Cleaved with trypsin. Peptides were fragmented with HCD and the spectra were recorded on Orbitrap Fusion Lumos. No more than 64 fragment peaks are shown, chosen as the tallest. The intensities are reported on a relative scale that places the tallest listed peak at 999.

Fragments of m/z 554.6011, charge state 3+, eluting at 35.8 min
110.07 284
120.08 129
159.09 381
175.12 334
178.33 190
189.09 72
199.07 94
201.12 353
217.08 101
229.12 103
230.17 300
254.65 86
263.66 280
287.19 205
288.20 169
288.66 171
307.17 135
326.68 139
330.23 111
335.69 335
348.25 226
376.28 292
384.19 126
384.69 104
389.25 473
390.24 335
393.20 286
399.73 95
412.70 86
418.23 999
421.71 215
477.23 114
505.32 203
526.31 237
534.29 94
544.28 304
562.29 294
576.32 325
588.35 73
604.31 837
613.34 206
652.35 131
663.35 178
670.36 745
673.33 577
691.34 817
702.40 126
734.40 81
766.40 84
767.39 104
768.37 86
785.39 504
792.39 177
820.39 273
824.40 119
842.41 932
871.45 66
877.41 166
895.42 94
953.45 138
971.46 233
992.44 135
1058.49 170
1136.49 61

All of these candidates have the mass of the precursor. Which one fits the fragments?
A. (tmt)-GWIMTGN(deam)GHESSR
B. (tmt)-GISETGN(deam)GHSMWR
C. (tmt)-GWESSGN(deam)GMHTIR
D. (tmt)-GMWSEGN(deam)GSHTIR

Answer: D

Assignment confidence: secure, 99%
Fragment matches:
110.07,imm H
159.09,imm W
175.12,y1
189.09,int. SE-CO
199.07,int. SE-H2O
217.08,int. SE
230.17,tag ion
254.65,y4-H2O(2+)
263.66,y4(2+)
287.19,b1
288.20,y2
307.17,y5(2+)
326.68,y6-H2O(2+)
335.69,y6(2+)
384.19,y7-H2O(2+)
384.69,y7-NH3(2+)
389.25,y3
390.24,a2
393.20,y7(2+)
412.70,y8-H2O(2+)
418.23,b2
421.71,y8(2+)
477.23,y9-H2O(2+)
526.31,y4
576.32,a3
604.31,b3
613.34,y5
652.35,y6-H2O
663.35,a4
670.36,y6
673.33,b4-H2O
691.34,b4
785.39,y7
792.39,a5
820.39,b5
824.40,y8-H2O
842.41,y8
877.41,b6
953.45,y9-H2O
971.46,y9
992.44,b7
1058.49,y10
1136.49,b9